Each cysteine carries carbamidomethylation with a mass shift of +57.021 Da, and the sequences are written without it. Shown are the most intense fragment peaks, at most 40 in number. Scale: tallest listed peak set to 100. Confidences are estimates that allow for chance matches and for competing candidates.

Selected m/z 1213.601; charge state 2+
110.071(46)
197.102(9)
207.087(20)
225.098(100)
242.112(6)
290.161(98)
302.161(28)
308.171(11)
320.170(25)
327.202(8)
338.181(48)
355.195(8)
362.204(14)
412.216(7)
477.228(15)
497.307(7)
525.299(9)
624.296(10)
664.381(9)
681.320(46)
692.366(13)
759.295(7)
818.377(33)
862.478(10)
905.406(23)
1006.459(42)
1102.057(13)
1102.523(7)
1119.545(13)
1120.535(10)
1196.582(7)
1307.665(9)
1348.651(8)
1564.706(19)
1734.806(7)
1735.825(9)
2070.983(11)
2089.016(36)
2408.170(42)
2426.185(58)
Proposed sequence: HSLPSGLGLSETQITSHGFDNTK
Confidence in the match: near certain
Close rivals: nothing close
Mods: none
Molecular formula: C104H164N30O37
Measured neutral mass: 2425.187 Da
Peak identities: 110.071 [imm H], 197.102 [a2], 207.087 [b2-H2O], 225.098 [b2], 242.112 [int PSG], 320.170 [b3-H2O], 338.181 [b3], 355.195 [int LPSG], 362.204 [y3], 412.216 [int PSGLG], 477.228 [y4], 525.299 [int PSGLGL], 624.296 [y5], 664.381 [a7], 681.320 [y6], 692.366 [b7], 818.377 [y7], 862.478 [b9], 905.406 [y8], 1006.459 [y9], 1102.523 [y10-NH3], 1119.545 [y10], 1307.665 [b13], 1348.651 [y12], 1564.706 [y14], 1734.806 [y16], 2070.983 [y20-H2O], 2089.016 [y20], 2426.185 [p]

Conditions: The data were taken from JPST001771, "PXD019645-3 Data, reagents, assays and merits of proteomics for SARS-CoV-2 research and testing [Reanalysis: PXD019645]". Sample details: material: cells. Digestion of the proteins employed trypsin. Mass spectrometer: Orbitrap Fusion Lumos.